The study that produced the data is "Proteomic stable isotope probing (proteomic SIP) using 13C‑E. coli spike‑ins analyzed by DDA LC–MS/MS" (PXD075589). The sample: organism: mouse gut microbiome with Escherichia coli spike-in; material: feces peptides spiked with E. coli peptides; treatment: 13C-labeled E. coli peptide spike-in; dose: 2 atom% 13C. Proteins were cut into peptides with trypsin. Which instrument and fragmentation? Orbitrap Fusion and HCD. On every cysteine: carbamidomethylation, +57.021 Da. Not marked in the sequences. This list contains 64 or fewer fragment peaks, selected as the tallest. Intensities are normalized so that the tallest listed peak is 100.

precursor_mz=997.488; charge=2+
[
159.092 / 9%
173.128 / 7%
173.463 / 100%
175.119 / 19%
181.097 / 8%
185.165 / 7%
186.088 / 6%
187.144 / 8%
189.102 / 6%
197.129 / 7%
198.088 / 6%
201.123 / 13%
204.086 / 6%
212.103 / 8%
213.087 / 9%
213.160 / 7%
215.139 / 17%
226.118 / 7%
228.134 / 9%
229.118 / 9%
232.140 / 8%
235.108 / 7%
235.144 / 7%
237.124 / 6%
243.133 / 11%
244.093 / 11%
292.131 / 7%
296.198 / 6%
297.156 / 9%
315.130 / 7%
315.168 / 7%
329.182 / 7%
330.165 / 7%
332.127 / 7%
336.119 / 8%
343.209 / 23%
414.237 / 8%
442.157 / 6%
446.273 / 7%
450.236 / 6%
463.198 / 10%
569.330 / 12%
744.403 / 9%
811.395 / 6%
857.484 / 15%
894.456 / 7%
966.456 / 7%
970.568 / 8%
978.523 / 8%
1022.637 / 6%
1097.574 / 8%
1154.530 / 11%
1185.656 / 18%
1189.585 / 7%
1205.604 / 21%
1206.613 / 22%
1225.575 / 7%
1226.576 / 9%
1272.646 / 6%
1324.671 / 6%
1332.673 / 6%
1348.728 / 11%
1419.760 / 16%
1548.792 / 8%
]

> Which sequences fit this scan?
  AAGDMEAYNTLLNSVTPAR (99%)

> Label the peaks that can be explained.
[(175.119, "y1"), (315.130, "b4"), (343.209, "y3"), (744.403, "y7"), (857.484, "y8"), (970.568, "y9"), (1185.656, "y11"), (1348.728, "y12"), (1419.760, "y13"), (1548.792, "y14")]